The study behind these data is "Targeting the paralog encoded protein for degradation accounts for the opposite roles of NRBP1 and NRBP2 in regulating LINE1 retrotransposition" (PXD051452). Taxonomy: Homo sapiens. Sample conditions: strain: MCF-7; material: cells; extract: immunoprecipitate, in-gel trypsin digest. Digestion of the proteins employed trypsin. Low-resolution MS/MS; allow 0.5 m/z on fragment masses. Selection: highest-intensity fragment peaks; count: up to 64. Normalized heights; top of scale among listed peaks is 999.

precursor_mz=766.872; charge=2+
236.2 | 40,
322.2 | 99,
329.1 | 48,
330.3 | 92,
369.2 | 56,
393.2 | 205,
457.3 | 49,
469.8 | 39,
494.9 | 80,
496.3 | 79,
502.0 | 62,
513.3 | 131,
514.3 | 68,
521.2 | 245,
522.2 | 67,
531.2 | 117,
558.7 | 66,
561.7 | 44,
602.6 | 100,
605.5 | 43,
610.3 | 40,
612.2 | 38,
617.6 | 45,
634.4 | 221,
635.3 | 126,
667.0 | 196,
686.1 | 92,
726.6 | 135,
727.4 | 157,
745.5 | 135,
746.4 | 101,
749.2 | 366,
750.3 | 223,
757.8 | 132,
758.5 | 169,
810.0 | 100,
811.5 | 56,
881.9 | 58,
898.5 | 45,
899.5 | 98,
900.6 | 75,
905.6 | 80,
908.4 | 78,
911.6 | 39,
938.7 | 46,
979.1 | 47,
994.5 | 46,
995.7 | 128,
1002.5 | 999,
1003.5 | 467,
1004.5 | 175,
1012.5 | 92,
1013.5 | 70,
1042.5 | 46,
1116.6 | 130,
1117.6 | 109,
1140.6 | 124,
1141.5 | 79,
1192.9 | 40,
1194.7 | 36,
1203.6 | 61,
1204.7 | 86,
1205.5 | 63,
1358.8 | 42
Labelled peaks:
m/z 1002.5: y8
m/z 1003.5: y8 13C
m/z 521.2: y4
m/z 634.4: y5
m/z 393.2: y3
m/z 667.0: y11^2
m/z 757.8: precursor-H2O^2
m/z 513.3: b5-H2O
m/z 1116.6: y9
m/z 1140.6: b10
m/z 531.2: b5
m/z 1117.6: y9 13C
m/z 602.6: y10^2
m/z 322.2: y2
m/z 899.5: b8
m/z 330.3: b3
m/z 1012.5: b9
m/z 905.6: y7
m/z 1141.5: b10 13C
m/z 1013.5: b9 13C
m/z 522.2: y4 13C
m/z 502.0: y8^2
m/z 1203.6: y10
m/z 994.5: b9-H2O
m/z 610.3: b6-H2O
m/z 1194.7: b11-NH3
Top candidate: SLESNPE(+14.02)QLQAM(+15.99)R (85%); or another sequence or form (15%)
Mods: methylation on E7 and oxidation on M12
Molecular formula: C62H105N19O24S
Monoisotopic mass: 1531.7301 Da
Taxon: Homo sapiens
Measured neutral mass: 1531.729 Da